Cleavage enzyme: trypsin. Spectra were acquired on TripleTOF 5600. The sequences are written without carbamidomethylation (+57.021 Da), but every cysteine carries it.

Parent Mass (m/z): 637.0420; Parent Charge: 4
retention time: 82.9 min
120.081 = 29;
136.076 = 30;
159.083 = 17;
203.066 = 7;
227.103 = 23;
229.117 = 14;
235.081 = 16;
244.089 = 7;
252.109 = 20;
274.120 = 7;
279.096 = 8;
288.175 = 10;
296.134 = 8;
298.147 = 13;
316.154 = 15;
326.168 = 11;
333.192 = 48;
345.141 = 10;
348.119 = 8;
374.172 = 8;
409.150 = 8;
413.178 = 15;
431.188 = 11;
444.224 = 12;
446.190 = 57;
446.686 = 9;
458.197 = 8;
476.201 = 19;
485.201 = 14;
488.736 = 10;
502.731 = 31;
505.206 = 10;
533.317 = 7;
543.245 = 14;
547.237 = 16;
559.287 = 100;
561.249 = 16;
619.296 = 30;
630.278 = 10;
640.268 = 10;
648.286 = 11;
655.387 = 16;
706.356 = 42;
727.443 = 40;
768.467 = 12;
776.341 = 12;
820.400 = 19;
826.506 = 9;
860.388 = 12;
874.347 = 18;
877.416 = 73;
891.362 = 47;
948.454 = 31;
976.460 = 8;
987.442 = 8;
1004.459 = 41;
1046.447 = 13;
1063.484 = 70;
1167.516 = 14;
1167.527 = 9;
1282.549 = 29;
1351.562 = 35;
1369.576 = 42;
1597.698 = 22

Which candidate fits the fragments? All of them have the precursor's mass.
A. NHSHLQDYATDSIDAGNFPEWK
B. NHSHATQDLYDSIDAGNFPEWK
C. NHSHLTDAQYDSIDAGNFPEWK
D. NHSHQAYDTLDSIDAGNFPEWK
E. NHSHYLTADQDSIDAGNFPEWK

B: NHSHATQDLYDSIDAGNFPEWK.

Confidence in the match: 0.99
Peak identities:
120.081 imm F
136.076 imm Y
203.066 internal DS
227.103 internal PE
229.117 internal DL
235.081 b2-NH3
252.109 b2
274.120 b5 2+
279.096 internal YD
296.134 internal SHA
333.192 y2
345.141 internal TQD
374.172 internal FPE
444.224 y3-H2O
446.190 b8 2+
476.201 b4
502.731 b9 2+
547.237 b5
559.287 y4
630.278 b6-H2O
648.286 b6
706.356 y5
776.341 b7
820.400 y6
860.388 y7-NH3
874.347 b8-NH3
877.416 y7
891.362 b8
948.454 y8
976.460 a9
1004.459 b9
1063.484 y9
1167.516 b10
1282.549 b11
1351.562 b12-H2O
1369.576 b12
1597.698 b14